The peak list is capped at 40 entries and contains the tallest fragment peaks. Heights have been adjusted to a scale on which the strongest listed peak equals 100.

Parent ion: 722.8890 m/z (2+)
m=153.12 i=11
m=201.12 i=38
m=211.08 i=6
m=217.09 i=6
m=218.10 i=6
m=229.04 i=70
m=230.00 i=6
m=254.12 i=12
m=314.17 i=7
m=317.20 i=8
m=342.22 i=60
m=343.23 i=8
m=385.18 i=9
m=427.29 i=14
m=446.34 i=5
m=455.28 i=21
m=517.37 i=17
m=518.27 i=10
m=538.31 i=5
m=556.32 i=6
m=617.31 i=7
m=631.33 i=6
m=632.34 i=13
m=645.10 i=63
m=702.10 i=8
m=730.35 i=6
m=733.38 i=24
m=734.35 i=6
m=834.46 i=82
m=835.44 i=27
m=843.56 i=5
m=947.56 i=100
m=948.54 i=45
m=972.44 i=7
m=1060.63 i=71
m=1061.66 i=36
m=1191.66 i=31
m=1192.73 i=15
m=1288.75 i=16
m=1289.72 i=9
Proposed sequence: [+43.0058]-IPMIITTDAEVAK (0.80)
Measured neutral mass: 1443.763 Da
Interpreted peaks:
201.12: y2-NH3
254.12: b2
317.20: y3
385.18: b3
446.34: y4
517.37: y5
632.34: y6
645.10: y12^2
733.38: y7
734.35: y7+i
834.46: y8
835.44: y8+i
947.56: y9
948.54: y9+i
1060.63: y10
1061.66: y10+i
1191.66: y11
1192.73: y11+i
1288.75: y12
1289.72: y12+i

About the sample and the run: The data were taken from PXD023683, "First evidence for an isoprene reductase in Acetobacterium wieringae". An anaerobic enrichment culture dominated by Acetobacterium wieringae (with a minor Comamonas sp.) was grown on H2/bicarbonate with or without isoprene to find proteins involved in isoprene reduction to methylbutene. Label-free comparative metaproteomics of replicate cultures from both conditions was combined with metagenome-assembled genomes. Sample conditions: organism: enrichment culture (Acetobacterium wieringae and Comamonas sp.); material: cells; medium: H2/bicarbonate minimal medium; treatment: no isoprene; time: 10 days. Enzyme used for proteolysis: trypsin. Instrument: Orbitrap Fusion Lumos (fragmentation by HCD). Low-resolution MS/MS; allow 0.5 m/z on fragment masses.